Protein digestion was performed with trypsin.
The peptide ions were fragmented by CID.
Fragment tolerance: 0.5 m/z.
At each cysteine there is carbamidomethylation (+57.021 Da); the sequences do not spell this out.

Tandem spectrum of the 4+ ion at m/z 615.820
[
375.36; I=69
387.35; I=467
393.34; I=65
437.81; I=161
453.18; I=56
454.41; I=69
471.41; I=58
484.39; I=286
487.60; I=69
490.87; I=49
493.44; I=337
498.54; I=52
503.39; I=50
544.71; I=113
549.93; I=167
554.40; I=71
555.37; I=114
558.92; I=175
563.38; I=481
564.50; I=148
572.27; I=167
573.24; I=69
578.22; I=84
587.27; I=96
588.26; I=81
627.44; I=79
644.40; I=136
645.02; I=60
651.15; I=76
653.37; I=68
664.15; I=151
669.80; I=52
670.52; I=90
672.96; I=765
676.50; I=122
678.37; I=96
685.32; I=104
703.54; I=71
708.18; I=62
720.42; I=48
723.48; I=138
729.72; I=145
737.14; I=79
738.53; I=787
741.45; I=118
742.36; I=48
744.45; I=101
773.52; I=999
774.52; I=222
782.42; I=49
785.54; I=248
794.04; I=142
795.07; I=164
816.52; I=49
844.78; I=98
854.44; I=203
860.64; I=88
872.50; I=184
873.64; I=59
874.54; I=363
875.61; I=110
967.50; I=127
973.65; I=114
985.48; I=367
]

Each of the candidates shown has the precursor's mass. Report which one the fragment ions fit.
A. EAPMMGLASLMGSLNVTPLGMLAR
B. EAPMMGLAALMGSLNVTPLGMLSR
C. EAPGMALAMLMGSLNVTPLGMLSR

Select C (EAPGMALAMLMGSLNVTPLGMLSR).

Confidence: very high, 99%
What each peak is: 375.36 y3; 387.35 y7 2+; 437.81 y8 2+; 493.44 b10 2+; 563.38 y5; 564.50 y5 isotope; 587.27 b12 2+; 644.40 y12 2+; 670.52 b7; 672.96 y13 2+; 676.50 y6; 678.37 b14-H2O 2+; 723.48 b8-H2O; 738.53 y14 2+; 741.45 b8; 742.36 b8 isotope; 744.45 b15 2+; 773.52 y7; 774.52 y7 isotope; 794.04 b16 2+; 795.07 y15 2+; 844.78 b17 2+; 854.44 b9-H2O; 860.64 y16 2+; 872.50 b9; 873.64 b9 isotope; 874.54 y8; 875.61 y8 isotope; 967.50 b10-H2O; 973.65 y9; 985.48 b10